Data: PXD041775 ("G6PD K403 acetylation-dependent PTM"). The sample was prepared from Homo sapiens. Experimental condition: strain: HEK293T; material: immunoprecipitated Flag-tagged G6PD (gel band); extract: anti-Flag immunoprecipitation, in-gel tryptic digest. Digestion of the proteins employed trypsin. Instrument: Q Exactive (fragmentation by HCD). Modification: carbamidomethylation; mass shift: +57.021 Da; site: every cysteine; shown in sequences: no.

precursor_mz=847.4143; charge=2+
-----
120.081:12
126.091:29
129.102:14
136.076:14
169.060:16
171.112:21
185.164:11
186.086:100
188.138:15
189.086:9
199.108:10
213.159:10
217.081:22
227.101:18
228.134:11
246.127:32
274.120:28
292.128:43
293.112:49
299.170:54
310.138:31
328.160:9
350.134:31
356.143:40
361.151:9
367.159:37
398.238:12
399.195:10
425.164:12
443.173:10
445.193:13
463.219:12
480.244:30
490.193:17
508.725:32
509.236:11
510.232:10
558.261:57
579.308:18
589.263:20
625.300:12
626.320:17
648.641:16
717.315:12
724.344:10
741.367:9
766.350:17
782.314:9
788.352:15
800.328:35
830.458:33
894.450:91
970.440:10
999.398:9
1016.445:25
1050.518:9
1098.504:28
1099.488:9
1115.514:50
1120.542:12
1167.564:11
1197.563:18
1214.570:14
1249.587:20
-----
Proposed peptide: CISEVQANNVVLGQY (confidence 99%)
Molecular formula: C72H116N20O25S; Intensity explained: 44%; Protein match: Glucose-6-phosphate 1-dehydrogenase (G6PD, P11413); Position in protein: 294-308; Measured neutral mass: 1692.814 Da; Stretches of unproven order: C1-I2, Q14-Y15
Labelled peaks:
-----
120.081:12 unknown
126.091:29 unknown
129.102:14 unknown
136.076:14 Y immonium
169.060:16 unknown
171.112:21 unknown
185.164:11 unknown
186.086:100 unknown
188.138:15 unknown
189.086:9 unknown
199.108:10 unknown
213.159:10 unknown
217.081:22 unknown
227.101:18 unknown
228.134:11 unknown
246.127:32 a2
274.120:28 b2
292.128:43 y2-H2O
293.112:49 y2-NH3
299.170:54 VQA internal
310.138:31 y2
328.160:9 NNV internal
350.134:31 y3-NH3
356.143:40 unknown
361.151:9 b3
367.159:37 y3
398.238:12 VLGQ internal
399.195:10 ANNV internal
425.164:12 unknown
443.173:10 unknown
445.193:13 unknown
463.219:12 y4-NH3
480.244:30 y4
490.193:17 b4
508.725:32 unknown
509.236:11 unknown
510.232:10 unknown
558.261:57 unknown
579.308:18 y5
589.263:20 b5
625.300:12 unknown
626.320:17 unknown
648.641:16 unknown
717.315:12 b6
724.344:10 unknown
741.367:9 unknown
766.350:17 unknown
782.314:9 unknown
788.352:15 b7
800.328:35 unknown
830.458:33 unknown
894.450:91 unknown
970.440:10 unknown
999.398:9 b9-NH3
1016.445:25 b9
1050.518:9 unknown
1098.504:28 b10-NH3
1099.488:9 unknown
1115.514:50 b10
1120.542:12 unknown
1167.564:11 unknown
1197.563:18 b11-NH3
1214.570:14 b11
1249.587:20 unknown
-----